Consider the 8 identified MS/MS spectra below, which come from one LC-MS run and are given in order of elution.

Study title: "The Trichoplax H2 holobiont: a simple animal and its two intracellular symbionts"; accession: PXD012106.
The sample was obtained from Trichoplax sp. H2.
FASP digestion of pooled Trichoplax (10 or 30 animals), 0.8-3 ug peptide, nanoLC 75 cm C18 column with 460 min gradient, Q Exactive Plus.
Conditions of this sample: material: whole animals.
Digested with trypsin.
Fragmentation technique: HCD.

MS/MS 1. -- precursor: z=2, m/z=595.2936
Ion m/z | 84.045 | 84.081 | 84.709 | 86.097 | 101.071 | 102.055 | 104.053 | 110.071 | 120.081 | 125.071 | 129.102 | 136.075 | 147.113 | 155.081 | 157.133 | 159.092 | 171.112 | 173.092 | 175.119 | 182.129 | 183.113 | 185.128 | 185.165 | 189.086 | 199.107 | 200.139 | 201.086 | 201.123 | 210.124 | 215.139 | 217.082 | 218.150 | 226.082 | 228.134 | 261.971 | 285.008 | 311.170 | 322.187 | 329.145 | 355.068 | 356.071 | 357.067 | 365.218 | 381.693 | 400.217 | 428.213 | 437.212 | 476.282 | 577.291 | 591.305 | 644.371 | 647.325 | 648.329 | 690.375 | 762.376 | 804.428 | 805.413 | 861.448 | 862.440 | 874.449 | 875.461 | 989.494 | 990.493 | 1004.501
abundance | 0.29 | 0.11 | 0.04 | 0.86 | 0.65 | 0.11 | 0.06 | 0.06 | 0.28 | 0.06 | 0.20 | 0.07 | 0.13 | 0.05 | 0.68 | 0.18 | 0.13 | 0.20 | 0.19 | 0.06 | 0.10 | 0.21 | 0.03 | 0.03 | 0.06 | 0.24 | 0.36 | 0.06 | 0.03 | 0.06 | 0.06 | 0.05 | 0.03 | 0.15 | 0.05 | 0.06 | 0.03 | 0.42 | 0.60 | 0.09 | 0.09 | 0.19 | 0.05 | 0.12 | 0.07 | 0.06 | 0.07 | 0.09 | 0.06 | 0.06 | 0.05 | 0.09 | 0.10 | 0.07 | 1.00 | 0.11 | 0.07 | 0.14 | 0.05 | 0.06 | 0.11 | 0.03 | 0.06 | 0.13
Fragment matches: {"y1": 175.119, "y2": 322.187, "y3": 437.212, "y6": 762.376, "y6^2+": 381.693, "y7": 861.448, "b2": 201.086, "b3": 329.145, "b4": 428.213, "a2": 173.092, "a4": 400.217, "internal QV-28": 200.139, "internal QV": 228.134, "imm(E-18)": 84.045, "imm(L/I)": 86.097, "imm(Q)": 101.071, "imm(E)": 102.055, "imm(F)": 120.081}
Best candidate: AEQVPLDDFR (99%)
Molecular formula: C52H80N14O18; Precursor mass error: -4.1 ppm; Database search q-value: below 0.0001; Neutral mass: 1188.573 Da; Residues the ladder does not order: A1-E2, P5-D7
Another precursor seems to contribute: TPWNVDTLSR [z=2] - b2 199.107, y4 476.282, y5 591.305, y6 690.375, y8 990.493

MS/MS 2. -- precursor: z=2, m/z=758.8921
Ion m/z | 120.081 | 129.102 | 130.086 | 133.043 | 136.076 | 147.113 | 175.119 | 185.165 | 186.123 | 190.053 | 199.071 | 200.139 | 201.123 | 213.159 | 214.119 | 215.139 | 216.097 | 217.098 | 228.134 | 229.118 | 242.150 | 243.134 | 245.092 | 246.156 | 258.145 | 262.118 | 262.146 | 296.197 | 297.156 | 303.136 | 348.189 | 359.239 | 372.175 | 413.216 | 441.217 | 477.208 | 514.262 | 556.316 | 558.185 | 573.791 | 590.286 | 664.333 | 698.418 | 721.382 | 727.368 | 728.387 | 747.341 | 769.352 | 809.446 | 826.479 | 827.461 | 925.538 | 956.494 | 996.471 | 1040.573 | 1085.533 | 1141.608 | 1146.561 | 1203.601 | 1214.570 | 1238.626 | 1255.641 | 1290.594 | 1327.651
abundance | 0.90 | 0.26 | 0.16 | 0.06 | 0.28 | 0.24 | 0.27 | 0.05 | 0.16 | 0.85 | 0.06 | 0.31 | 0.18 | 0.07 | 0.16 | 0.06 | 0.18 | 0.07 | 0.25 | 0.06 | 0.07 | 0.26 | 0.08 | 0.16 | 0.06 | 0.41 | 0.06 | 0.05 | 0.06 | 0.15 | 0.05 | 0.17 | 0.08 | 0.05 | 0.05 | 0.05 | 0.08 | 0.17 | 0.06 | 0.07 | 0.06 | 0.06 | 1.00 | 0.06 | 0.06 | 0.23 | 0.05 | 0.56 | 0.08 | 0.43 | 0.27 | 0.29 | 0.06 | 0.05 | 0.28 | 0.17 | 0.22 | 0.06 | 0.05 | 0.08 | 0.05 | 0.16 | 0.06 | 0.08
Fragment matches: {"y1": 175.119, "y2": 246.156, "y3": 359.239, "y6": 698.418, "y7": 826.479, "y8": 925.538, "y9": 1040.573, "y10": 1141.608, "b2": 262.118, "b4": 477.208, "y7-17": 809.446, "y11-17": 1238.626, "b2-17": 245.092, "internal VQ-28": 200.139, "internal LE-28": 215.139, "internal NT": 216.097, "internal VQ": 228.134, "internal LE": 243.134, "imm(F)": 120.081}
Best candidate: FNNTDVQPLEIAR (99%)
Molecular formula: C66H105N19O22; Precursor mass error: +1.0 ppm; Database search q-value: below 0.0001; Neutral mass: 1515.770 Da; Residues the ladder does not order: F1-N2, P8-E10

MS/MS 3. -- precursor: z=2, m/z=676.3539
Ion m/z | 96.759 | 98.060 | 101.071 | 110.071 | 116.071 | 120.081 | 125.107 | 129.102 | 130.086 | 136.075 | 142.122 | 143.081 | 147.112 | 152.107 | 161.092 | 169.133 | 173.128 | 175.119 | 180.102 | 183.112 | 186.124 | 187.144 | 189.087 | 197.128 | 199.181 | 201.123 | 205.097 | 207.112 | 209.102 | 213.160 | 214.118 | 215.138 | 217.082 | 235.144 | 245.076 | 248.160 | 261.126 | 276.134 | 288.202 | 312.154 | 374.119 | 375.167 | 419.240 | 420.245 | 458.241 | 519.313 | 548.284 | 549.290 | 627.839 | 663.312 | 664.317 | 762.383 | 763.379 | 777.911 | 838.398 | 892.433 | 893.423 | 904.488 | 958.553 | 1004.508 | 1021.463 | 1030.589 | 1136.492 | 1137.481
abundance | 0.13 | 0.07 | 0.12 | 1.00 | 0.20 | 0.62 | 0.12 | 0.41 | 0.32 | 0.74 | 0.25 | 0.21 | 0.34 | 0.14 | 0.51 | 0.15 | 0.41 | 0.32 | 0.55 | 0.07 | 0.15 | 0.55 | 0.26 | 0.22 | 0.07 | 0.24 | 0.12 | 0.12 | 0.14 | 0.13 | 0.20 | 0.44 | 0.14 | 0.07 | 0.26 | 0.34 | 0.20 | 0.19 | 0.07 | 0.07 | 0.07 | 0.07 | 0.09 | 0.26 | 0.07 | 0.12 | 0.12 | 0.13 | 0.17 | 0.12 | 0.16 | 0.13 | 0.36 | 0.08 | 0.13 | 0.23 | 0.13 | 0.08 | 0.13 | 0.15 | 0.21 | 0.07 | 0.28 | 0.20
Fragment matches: {"y1": 147.112, "y7": 763.379, "y10": 1004.508, "b2": 201.123, "y1-18": 129.102, "y1-17": 130.086, "b2-18": 183.112, "b5-18": 458.241, "a2": 173.128, "imm(F)": 120.081}
Best candidate: SLFGAINANAM[Oxidation]VK (90%)
Molecular formula: C59H98N16O18S; Precursor mass error: -2.5 ppm; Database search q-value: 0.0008; Neutral mass: 1350.693 Da; Residues the ladder does not order: S1-L2, G4-I6, N7-V12

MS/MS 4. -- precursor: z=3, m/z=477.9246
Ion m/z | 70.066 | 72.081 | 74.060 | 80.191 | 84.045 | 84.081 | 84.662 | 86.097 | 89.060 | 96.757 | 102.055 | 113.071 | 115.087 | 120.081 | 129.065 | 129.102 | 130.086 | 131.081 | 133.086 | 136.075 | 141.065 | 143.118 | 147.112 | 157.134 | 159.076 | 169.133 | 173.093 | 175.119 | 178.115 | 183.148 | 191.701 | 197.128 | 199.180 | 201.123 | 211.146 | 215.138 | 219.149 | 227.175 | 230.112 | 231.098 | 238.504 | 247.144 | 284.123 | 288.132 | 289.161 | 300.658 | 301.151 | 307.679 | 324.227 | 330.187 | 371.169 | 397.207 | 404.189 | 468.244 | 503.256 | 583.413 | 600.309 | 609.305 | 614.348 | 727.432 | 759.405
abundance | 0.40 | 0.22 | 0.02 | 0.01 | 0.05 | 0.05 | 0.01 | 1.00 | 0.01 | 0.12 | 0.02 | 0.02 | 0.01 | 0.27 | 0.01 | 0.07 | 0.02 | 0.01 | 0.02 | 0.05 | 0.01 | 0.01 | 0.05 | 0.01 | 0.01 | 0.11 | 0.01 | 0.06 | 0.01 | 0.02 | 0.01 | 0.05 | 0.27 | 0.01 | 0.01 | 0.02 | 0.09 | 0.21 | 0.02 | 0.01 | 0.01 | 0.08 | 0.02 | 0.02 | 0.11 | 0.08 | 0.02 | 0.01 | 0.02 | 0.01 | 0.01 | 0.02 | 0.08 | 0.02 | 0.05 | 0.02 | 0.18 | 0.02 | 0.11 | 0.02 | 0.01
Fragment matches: {"y1": 175.119, "y3": 289.161, "y4": 404.189, "y5": 503.256, "y6": 600.309, "y6^2+": 300.658, "b2": 159.076, "b2-18": 141.065, "b3-18": 288.132, "a2": 131.081, "internal GA": 129.065, "internal PV-28": 169.133, "internal PV": 197.128, "internal IT": 215.138, "internal TGA": 230.112, "internal TGAA": 301.151, "imm(P)": 70.066, "imm(V)": 72.081, "imm(T)": 74.060, "imm(L/I)": 86.097, "imm(F)": 120.081}
Best candidate: ASFITGAALPVDGGR (90%)
Molecular formula: C63H102N18O20; Precursor mass error: +0.1 ppm; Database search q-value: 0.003; Neutral mass: 1430.752 Da; Residues the ladder does not order: A1-S2, F3-L9

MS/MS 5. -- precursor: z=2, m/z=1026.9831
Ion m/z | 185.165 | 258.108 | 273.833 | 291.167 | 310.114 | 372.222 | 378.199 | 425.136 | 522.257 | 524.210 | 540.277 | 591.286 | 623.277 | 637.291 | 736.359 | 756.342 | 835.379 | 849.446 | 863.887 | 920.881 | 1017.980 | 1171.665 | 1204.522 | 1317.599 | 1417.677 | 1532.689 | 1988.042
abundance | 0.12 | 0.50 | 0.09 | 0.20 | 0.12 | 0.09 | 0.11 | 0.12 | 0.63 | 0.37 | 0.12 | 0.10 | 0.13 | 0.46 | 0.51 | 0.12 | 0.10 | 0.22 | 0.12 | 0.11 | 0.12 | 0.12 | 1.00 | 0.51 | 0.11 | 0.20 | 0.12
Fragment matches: {"y3": 291.167, "y4": 378.199, "y8": 756.342, "y12": 1204.522, "y13": 1317.599, "b5": 522.257, "b6": 637.291, "b7": 736.359, "b8": 849.446, "a2": 185.165, "parent-18^2+": 1017.980, "internal DGH": 310.114}
Best candidate: IVDGHDVISTMESFGSSSGK (90%)
Molecular formula: C86H137N23O33S; Precursor mass error: +2.3 ppm; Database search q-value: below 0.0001; Neutral mass: 2051.952 Da; Residues the ladder does not order: I1-H5, S9-E12, S13-S16, S18-K20

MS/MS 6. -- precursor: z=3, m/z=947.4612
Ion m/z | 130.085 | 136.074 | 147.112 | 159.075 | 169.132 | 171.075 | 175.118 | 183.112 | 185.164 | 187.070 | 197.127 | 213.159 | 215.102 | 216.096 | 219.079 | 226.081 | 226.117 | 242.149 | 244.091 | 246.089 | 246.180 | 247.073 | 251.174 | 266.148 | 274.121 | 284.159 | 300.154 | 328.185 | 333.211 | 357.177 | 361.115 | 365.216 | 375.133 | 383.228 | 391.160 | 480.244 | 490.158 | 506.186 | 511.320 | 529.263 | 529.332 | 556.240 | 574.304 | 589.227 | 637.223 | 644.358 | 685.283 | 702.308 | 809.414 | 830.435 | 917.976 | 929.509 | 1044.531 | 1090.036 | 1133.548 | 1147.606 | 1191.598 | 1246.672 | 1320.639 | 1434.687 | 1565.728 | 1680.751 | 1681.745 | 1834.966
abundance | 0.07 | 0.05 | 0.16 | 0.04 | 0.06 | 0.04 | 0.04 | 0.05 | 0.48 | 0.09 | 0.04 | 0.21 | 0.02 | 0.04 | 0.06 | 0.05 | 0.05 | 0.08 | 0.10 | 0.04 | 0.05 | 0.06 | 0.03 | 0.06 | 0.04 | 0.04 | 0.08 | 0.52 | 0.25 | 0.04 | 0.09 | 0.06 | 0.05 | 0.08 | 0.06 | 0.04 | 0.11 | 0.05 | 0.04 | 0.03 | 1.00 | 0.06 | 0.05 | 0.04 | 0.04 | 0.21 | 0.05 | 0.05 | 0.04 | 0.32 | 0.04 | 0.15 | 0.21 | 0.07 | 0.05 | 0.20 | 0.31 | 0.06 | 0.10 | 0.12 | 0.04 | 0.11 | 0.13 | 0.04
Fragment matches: {"y1": 147.112, "y6": 809.414, "y9": 1147.606, "y9^2+": 574.304, "y10": 1246.672, "y15": 1834.966, "y15^2+": 917.976, "y18^2+": 1090.036, "y19^2+": 1133.548, "b2": 187.070, "b3": 300.154, "y1-17": 130.085, "a2": 159.075, "imm(Y)": 136.074}
Best candidate: DALQFSPSC[Carbamidomethyl]PQTYVVPQIYDRLDK (90%)
Molecular formula: C127H194N32O40S; Precursor mass error: -8.2 ppm; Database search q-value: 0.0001; Neutral mass: 2839.362 Da; Residues the ladder does not order: D1-A2, Q4-F5, P7-C9, P10-V14, P16-I18, Y19-D23
Another precursor seems to contribute: IVDMNEFDVWDPVSVK [z=2] - b2 213.159, y2 246.180, b3 328.185, y3 333.211, y5 529.332, y6 644.358, b6 702.308, y7 830.435, y8 929.509, y9 1044.531, y10 1191.598, y11 1320.639, y12 1434.687, y13 1565.728, y14 1680.751

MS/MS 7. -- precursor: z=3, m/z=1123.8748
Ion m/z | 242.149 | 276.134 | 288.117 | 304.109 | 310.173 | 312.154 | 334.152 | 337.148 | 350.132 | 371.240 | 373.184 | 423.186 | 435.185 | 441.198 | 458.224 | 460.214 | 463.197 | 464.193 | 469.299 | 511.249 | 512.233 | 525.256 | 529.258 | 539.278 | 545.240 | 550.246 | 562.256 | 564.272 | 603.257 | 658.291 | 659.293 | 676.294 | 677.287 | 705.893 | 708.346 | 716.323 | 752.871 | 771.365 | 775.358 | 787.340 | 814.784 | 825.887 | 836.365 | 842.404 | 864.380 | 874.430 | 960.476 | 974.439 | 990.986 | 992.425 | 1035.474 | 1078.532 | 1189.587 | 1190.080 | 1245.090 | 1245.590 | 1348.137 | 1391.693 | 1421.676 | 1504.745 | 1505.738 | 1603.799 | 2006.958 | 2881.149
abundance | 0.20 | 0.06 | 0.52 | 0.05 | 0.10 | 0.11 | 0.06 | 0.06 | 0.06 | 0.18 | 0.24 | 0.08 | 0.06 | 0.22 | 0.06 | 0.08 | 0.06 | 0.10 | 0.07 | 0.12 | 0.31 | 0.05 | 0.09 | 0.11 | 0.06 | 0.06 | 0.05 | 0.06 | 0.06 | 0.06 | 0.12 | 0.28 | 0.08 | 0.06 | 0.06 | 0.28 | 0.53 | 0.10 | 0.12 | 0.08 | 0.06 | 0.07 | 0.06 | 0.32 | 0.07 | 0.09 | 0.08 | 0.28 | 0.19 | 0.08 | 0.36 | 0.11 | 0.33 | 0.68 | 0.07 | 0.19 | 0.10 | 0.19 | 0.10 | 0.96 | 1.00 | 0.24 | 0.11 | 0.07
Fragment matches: {"y2": 310.173, "y4": 539.278, "y6": 771.365, "y7": 842.404, "y9": 1078.532, "y13": 1504.745, "y13^2+": 752.871, "y14": 1603.799, "y21^2+": 1189.587, "b2": 242.149, "b4": 458.224, "b5": 529.258, "b8": 864.380, "y22-17^2+": 1245.090, "b3-17": 312.154, "b4-17": 441.198, "b5-18": 511.249, "b5-17": 512.233, "b6-17": 659.293, "b7-17": 716.323, "b9-18": 974.439, "internal QF": 276.134, "internal SEA": 288.117, "internal STD": 304.109, "internal PQF": 373.184, "internal SEAF": 435.185, "internal PQFS": 460.214, "internal FGMQ": 464.193, "internal PTDLH": 564.272, "internal PQFSTD": 676.294, "y21^2+ M+1": 1190.080, "y22-17^2+ M+1": 1245.590, "y13 M+1": 1505.738}
Best candidate: QISEAFGMQPQFSTDVVPTDLHVATMTQYK (90%)
Molecular formula: C149H229N37O48S2; Precursor mass error: -0.9 ppm; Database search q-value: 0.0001; Neutral mass: 3368.603 Da; Residues the ladder does not order: Q1-I2, S3-E4, F6-M8, P10-V16, P18-L21, H22-V23, T25-M26, T27-Q28, Y29-K30

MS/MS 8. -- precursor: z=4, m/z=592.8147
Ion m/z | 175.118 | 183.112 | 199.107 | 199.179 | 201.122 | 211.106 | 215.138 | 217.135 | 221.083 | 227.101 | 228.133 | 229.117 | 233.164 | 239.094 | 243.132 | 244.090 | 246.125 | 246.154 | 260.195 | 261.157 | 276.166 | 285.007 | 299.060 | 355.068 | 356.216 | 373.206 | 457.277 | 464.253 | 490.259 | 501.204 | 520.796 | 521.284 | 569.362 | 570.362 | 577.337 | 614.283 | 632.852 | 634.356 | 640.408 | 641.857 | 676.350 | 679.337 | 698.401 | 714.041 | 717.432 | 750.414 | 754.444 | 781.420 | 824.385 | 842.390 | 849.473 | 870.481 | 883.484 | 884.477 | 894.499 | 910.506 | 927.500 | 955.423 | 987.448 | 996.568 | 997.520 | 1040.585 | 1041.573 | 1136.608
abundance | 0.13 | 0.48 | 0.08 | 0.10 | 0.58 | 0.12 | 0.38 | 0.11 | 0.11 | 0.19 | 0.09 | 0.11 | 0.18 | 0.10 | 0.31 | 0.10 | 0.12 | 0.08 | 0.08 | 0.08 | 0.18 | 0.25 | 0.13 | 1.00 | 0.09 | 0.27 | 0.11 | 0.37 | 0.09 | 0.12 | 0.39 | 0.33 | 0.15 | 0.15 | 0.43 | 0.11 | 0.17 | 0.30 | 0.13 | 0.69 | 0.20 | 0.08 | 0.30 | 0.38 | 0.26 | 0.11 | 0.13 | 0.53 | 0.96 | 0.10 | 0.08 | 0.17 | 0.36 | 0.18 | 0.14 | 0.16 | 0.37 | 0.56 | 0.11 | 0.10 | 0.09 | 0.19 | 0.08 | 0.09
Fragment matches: {"y3": 373.206, "y7": 870.481, "y8": 927.500, "y8^2+": 464.253, "y9": 1040.585, "y9^2+": 520.796, "y10^2+": 577.337, "y11^2+": 641.857, "y12^2+": 698.401, "y17^3+": 676.350, "y18^3+": 714.041, "b2": 229.117, "b7": 842.390, "y11-18^2+": 632.852, "b2-18": 211.106, "b7-18": 824.385, "b8-18": 955.423, "a2": 201.122, "internal PE-28": 199.107, "internal IE-28": 215.138, "internal PE": 227.101, "internal LN": 228.133, "internal IE": 243.132, "internal IEL": 356.216, "internal NRDD": 501.204}
Best candidate: EVLNRDDMIELLGPRPFPEK (99%)
Molecular formula: C105H170N28O32S; Precursor mass error: +1.7 ppm; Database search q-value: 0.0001; Neutral mass: 2367.230 Da; Residues the ladder does not order: E1-V2, N4-D7, P14-F17, P18-K20